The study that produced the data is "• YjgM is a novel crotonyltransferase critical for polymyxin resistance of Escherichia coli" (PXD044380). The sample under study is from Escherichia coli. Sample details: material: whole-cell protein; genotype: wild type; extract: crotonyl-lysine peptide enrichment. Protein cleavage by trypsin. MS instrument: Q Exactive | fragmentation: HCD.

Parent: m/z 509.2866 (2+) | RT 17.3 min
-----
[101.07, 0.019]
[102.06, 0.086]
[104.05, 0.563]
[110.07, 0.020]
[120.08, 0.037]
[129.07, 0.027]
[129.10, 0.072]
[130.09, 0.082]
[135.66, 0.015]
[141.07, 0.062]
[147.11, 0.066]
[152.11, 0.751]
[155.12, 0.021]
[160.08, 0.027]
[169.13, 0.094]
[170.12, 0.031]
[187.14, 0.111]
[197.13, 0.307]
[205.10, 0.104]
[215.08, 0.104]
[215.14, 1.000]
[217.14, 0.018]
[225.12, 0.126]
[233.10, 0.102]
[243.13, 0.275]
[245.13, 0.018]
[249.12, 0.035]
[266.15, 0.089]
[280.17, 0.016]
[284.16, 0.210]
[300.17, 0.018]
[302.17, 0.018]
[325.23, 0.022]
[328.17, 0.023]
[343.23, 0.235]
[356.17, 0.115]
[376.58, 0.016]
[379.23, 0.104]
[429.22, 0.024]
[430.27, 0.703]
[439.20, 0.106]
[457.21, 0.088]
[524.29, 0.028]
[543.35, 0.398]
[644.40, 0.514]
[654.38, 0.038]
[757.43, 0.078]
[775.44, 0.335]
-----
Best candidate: ELMTISK[Crotonyl]K
Probability: 0.99
Mods: crotonylation on K7; Elemental formula: C45H80N10O14S; Monoisotopic mass: 1016.5576 Da; Share of listed intensity explained: 73%; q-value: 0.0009; Source protein: Dihydrolipoyllysine-residue acetyltransferase component of pyruvate dehydrogenase complex (aceF, P06959); Residues: 525-532
Annotation: a1 = 102.06 | imm M = 104.05 | y1-H2O = 129.10 | y1-NH3 = 130.09 | y1 = 147.11 | int(MT-CO) = 205.10 | int(MT-H2O) = 215.08 | a2 = 215.14 | int(LM-CO) = 217.14 | b2-H2O = 225.12 | int(MT) = 233.10 | b2 = 243.13 | int(LM) = 245.13 | int(SK[Crotonyl]-H2O) = 266.15 | int(SK[Crotonyl]) = 284.16 | int(TIS) = 302.17 | y2 = 343.23 | b3-H2O = 356.17 | y3 = 430.27 | b4-H2O = 457.21 | y4 = 543.35 | y5 = 644.40 | y6-H2O = 757.43 | y6 = 775.44